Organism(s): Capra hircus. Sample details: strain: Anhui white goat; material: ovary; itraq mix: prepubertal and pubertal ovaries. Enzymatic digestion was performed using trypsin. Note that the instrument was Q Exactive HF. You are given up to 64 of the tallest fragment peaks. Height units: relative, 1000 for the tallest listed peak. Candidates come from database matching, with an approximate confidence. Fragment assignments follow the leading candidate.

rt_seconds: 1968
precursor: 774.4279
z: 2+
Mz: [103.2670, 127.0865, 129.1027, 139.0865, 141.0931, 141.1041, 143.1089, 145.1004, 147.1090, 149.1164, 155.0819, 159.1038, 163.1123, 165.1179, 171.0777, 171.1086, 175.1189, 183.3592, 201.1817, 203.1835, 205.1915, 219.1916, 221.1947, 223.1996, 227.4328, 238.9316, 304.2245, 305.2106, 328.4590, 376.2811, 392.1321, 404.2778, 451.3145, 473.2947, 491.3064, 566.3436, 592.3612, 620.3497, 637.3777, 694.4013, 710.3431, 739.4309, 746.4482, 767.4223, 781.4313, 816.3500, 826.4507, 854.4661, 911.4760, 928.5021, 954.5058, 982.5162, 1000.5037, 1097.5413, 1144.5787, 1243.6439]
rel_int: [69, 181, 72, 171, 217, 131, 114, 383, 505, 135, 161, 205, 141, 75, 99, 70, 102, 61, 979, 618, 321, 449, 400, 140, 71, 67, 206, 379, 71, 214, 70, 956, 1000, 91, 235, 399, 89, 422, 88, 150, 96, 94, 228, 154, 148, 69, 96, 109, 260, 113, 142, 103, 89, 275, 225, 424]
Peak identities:
* 451.31 = y1 +K(+304.21)
* 566.34 = y2 +N(+0.98)
* 637.38 = y3 +A
* 694.40 = y4 +G
* 781.43 = y5 +S
* 928.50 = y6 +F
* 1144.58 = y8 +SE
* 404.28 = b1 +(+304.21)-V
* 491.31 = b2 +S
* 620.35 = b3 +E
* 767.42 = b4 +F
* 854.47 = b5 +S
* 911.48 = b6 +G
* 982.52 = b7 +A
* 1097.54 = b8 +N(+0.98)
* 473.29 = b2-H2O
* 376.28 = a1
* 592.36 = a3
* 739.43 = a4
* 305.21 = intact tag
Plausible peptides:
1. (+304.21)-VSEFSGAN(+0.98)K(+304.21)	high, 99%
Modifications: an iTRAQ 8-plex tag on the N-terminus, deamidation on N8 and an iTRAQ 8-plex tag on K9; Monoisotopic mass: 1546.8452 Da; Cleavages seen: 8 of 8; Observed mass: 1546.841 Da